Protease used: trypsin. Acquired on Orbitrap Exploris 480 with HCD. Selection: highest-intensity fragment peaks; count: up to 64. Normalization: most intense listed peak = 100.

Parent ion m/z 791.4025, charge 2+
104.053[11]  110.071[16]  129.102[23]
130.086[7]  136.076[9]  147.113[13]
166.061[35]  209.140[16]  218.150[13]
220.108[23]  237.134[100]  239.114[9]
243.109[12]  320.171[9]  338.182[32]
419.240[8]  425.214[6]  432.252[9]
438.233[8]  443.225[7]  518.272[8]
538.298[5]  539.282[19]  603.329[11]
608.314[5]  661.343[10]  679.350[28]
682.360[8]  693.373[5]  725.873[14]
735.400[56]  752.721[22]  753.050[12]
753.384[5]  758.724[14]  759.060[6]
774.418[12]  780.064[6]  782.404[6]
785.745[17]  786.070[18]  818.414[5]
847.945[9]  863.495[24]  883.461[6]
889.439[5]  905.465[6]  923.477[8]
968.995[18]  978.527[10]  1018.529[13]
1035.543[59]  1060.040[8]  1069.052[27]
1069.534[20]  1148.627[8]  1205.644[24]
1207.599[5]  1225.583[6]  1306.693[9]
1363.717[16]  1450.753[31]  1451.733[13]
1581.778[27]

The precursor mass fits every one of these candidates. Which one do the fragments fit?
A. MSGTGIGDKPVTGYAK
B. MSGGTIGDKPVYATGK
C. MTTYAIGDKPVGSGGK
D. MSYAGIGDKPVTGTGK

MSGTGIGDKPVTGYAK, labeled A.

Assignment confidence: 99%
Ion assignments: 147.113 = y1, 218.150 = y2, 438.233 = y4, 539.282 = y5, 735.400 = y7, 863.495 = y8, 432.252 = y8++, 978.527 = y9, 1035.543 = y10, 518.272 = y10++, 1148.627 = y11, 1205.644 = y12, 603.329 = y12++, 1306.693 = y13, 1363.717 = y14, 682.360 = y14++, 1450.753 = y15, 725.873 = y15++, 129.102 = y1-H2O, 130.086 = y1-NH3, 1018.529 = y10-NH3, 782.404 = precursor-H2O++, 104.053 = imm. M, 136.076 = imm. Y